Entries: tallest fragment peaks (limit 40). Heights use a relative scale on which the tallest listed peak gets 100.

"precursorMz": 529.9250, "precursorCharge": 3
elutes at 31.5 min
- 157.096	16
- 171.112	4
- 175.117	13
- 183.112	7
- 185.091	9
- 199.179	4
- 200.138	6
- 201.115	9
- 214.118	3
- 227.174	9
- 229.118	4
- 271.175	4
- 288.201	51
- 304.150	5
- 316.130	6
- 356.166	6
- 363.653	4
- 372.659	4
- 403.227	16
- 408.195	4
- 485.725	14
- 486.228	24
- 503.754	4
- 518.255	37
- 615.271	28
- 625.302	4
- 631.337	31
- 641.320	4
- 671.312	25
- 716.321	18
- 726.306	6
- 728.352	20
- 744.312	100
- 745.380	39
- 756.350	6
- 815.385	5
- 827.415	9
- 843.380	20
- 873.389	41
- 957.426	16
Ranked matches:
1) AREEEEVNLDDIR (prob. 99%)
Modified residues: none
Calculated monoisotopic mass: 1586.7536 Da
Matched intensity: 71%
Bond coverage: 9 of 12
Residues whose order the peaks leave open: A1-E4
Peak assignments:
744.31	b6
288.20	y2
745.38	y6
518.26	y4
631.34	y5
615.27	b5
486.23	b4
728.35	y6-NH3
843.38	b7
716.32	a6
403.23	y3
957.43	b8
175.12	y1
827.42	y7-NH3
726.31	b6-H2O
815.39	a7
363.65	b6-H2O++
229.12	int EV
372.66	b6++
271.18	y2-NH3
214.12	int VN

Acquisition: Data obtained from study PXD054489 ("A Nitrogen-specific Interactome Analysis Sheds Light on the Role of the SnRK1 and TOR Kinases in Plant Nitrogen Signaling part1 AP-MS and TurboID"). The sample is from Arabidopsis thaliana. The study maps nitrogen-dependent interactomes of the SnRK1 and TOR kinase complexes in Arabidopsis PSB-D cell suspension cultures. Bait fusions were analysed by GSrhino affinity purification or TurboID proximity labeling, in triplicate, under 48 h nitrogen starvation or after 1 mM KNO3 repletion (15 min or 1 h), with wild-type or GFP-TurboID negative controls. Enzyme: trypsin. Instrument = Q Exactive.